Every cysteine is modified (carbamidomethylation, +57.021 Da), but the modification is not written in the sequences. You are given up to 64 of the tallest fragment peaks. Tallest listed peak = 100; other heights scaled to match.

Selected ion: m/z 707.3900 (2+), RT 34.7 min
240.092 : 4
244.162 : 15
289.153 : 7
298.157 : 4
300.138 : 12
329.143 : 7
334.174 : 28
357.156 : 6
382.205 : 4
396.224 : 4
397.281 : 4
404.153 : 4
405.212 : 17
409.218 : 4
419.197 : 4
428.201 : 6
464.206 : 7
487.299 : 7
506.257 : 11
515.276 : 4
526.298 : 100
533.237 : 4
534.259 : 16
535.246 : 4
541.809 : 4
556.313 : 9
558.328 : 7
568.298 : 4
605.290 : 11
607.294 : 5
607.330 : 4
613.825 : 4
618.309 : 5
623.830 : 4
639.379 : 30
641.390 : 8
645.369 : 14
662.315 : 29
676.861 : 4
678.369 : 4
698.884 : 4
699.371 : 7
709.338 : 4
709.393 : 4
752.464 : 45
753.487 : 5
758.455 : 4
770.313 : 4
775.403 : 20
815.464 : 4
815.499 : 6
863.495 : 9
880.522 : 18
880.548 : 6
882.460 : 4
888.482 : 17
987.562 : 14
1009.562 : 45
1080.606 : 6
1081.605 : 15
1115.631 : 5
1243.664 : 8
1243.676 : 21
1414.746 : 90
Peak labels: 526.298 is y5, 1009.562 is y9, 752.464 is y7, 639.379 is y6, 662.315 is b6, 334.174 is b3, 775.403 is b7, 880.522 is y8, 405.212 is b4, 888.482 is b8, 534.259 is b5, 244.162 is y2, 506.257 is a5, 863.495 is y8-17, 1243.664 is y11, 329.143 is int(AEQ), 1080.606 is y10, 698.884 is p-17^2, 396.224 is int(LPNA), 613.825 is y11-17^2
Top hit: AVYAEQILPNAPK, 0.99
Explained intensity: 54%
Bond coverage: 8 of 12
From protein: 3-hydroxyisobutyrate dehydrogenase (CCNA_01416, A0A0H3C9B4)
Location: 73-85
Measured neutral mass: 1412.765 Da
Residues the ladder does not order: A1-V2, P9-A11, P12-K13

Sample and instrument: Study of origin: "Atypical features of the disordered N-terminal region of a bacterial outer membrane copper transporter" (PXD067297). Sample species: Caulobacter vibrioides NA1000. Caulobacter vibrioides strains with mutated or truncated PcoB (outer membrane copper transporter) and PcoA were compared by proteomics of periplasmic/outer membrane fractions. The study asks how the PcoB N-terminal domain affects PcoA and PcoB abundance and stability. The protein sample was treated with trypsin for digestion. Which instrument? timsTOF Pro.